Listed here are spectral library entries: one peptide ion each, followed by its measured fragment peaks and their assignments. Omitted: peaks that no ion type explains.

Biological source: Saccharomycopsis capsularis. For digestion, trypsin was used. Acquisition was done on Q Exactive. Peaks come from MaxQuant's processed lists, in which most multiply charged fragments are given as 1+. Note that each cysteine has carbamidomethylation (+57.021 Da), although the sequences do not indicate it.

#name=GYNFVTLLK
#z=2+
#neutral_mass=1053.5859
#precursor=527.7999
120.080 11% = immonium F,
129.102 9% = y1-18,
130.086 10% = y1-17,
136.075 76% = immonium Y,
147.112 17% = y1,
187.143 2% = int. TL-28,
193.097 100% = a2,
199.180 21% = int. LL-28,
215.138 8% = int. TL,
221.091 13% = b2,
227.175 13% = int. LL,
234.122 7% = int. NF-28,
247.144 4% = int. FV,
260.196 14% = y2,
262.118 10% = int. NF,
278.114 3% = int. YN,
296.196 4% = int. VTL-18,
314.206 2% = int. VTL,
328.223 1% = int. TLL,
330.180 4% = int. FVT-18,
335.134 4% = b3,
348.190 3% = int. FVT,
373.279 5% = y3,
462.232 2% = int. NFVT,
474.328 17% = y4,
573.392 14% = y5,
720.460 12% = y6,
817.471 2% = y7-17,
834.501 12% = y7
$$$$
Match confidence: almost certain

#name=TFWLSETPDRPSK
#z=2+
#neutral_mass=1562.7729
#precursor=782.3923
120.081 9% = immonium F,
129.102 6% = y1-18,
130.086 2% = y1-17,
147.112 5% = y1,
159.091 100% = immonium W,
213.087 1% = int. PD,
221.128 37% = a2,
249.122 24% = b2,
272.175 17% = int. WL-28,
300.170 5% = int. WL,
331.197 2% = y3,
334.152 3% = int. FW,
369.190 3% = int. WLS-18,
387.203 2% = int. WLS,
435.202 25% = b3,
487.297 10% = y4,
508.750 3% = y9^2,
548.284 4% = b4,
649.824 2% = y11-17^2,
699.376 25% = y6,
800.421 17% = y7,
911.449 3% = y8-18,
929.462 8% = y8,
998.478 3% = y9-18,
1016.497 46% = y9,
1129.582 19% = y10,
1315.655 13% = y11
$$$$
Match confidence: almost certain

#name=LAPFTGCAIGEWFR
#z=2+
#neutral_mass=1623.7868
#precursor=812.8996
120.080 61% = immonium F,
157.133 15% = a2,
159.091 12% = immonium W,
169.096 10% = int. AP,
171.112 8% = int. IG,
175.118 15% = y1,
185.128 9% = b2,
217.132 100% = int. PF-28,
245.127 50% = int. PF,
249.121 5% = int. FT,
322.184 6% = y2,
328.161 5% = int. PFT-18,
346.174 20% = int. PFT,
508.262 13% = y3,
694.325 51% = y5,
747.350 5% = b7,
807.401 20% = y6,
878.441 15% = y7,
1095.503 33% = y9,
1196.537 61% = y10,
1343.597 14% = y11,
1422.647 40% = y12-18,
1440.657 34% = y12
$$$$
Match confidence: almost certain

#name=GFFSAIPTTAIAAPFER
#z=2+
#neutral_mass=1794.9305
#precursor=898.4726
120.080 41% = immonium F,
155.081 3% = int. TA-18,
157.133 3% = int. AI-28,
159.076 3% = int. SA,
173.091 3% = int. TA,
175.118 7% = y1,
177.102 5% = a2,
185.127 3% = int. AI,
199.106 3% = int. PT,
205.096 4% = b2,
217.095 4% = int. FS-18,
235.107 2% = int. FS,
288.132 6% = int. FSA-18,
295.141 4% = int. FF,
306.142 5% = int. FSA,
352.163 6% = b3,
371.190 3% = int. PTTA,
421.183 8% = b4-18,
439.191 3% = b4,
482.233 5% = a5,
492.219 15% = b5-18,
510.229 9% = b5,
531.253 3% = y4-17,
548.279 14% = y4,
605.303 4% = b6-18,
619.317 4% = y5,
690.353 4% = y6,
803.435 4% = y7,
1173.619 100% = y11,
1286.697 4% = y12
$$$$
Match confidence: almost certain

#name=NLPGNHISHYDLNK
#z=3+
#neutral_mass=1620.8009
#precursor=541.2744
110.071 24% = immonium H,
129.102 39% = y1-18,
130.086 11% = y1-17,
136.075 25% = immonium Y,
147.112 17% = y1,
200.139 100% = a2,
228.134 13% = b2,
244.128 5% = y2-17,
261.156 13% = y2,
269.124 7% = int. PGN,
374.238 6% = y3,
406.183 14% = int. PGNH,
519.267 9% = int. PGNHI,
612.300 9% = y10-17^2,
620.802 5% = y10^2,
649.322 19% = y11^2,
652.327 7% = y5,
876.410 8% = y7,
1231.545 8% = b11-17,
1394.678 41% = y12
$$$$
Match confidence: almost certain